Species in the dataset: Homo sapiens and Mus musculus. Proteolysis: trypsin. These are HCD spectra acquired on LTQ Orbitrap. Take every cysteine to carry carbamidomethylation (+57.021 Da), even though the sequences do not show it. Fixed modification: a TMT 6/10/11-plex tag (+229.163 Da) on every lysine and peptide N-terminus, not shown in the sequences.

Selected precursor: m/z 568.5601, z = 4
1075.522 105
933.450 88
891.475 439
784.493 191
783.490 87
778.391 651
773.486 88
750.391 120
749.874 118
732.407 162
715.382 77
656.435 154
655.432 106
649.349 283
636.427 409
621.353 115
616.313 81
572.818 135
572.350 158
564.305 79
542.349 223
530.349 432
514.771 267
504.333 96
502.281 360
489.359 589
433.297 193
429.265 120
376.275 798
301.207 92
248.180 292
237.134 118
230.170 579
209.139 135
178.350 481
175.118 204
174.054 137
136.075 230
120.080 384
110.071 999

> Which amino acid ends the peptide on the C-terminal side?
Lysine [K].

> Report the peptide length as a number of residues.
It has 16 residues.

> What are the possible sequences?
1. ASNFELHVAQGDHFIK (prob. 99%)

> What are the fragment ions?
y1 = 376.275 | y2 = 489.359 | y3 = 636.427 | y4 = 773.486 | y8(2+) = 572.818 | b1 = 301.207 | b3 = 502.281 | b4 = 649.349 | b5 = 778.391 | b6 = 891.475 | b7(2+) = 514.771 | b8(2+) = 564.305 | b12(2+) = 749.874 | a4 = 621.353 | a5 = 750.391 | internal-HV-CO = 209.139 | internal-HV = 237.134 | imm. H = 110.071 | imm. F = 120.080 | tag ion = 230.170

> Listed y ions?
y1, y2, y3, y4 and y8.